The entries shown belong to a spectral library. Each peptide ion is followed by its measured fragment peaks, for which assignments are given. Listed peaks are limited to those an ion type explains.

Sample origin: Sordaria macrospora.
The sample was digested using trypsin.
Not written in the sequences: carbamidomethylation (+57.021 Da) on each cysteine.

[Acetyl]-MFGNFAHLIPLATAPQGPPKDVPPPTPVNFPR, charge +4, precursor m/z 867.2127
272.169/1% <y2>
282.180/7% <internal-PLA>
283.140/2% <internal-PQG>
296.160/1% <internal-PPT>
323.205/2% <internal-PPK>
393.214/2% <internal-PPPT>
419.239/1% <y3>
464.255/1% <y8^2+>
503.774/1% <y9-18^2+>
533.283/3% <y4>
537.298/3% <internal-PPKDV>
552.307/2% <y10-18^2+>
585.783/2% <b10^2+>
639.258/4% <b5>
710.289/1% <b6>
729.405/22% <y6>
829.449/4% <y15^2+>
847.353/22% <b7>
857.982/2% <y16^2+>
909.489/3% <y8-18>
910.469/2% <y8-17>
927.502/38% <y8>
942.444/1% <b8-18>
960.435/40% <b8>
1024.557/41% <y9>
1073.524/100% <b9>
1103.604/3% <y10-18>
1104.587/2% <y10-17>
1121.609/79% <y10>
1123.581/7% <b21^2+>
1173.109/5% <b22^2+>
1220.667/5% <y11>
1283.650/5% <b11>
1335.710/2% <y12>
1336.688/2% <b12-18>
1354.673/3% <b12>
1437.727/3% <b13-18>
1508.746/2% <b14-18>
1526.770/10% <b14>
1922.014/10% <y18-18>
1940.037/43% <y18>
2393.284/11% <y23>
Estimated confidence: high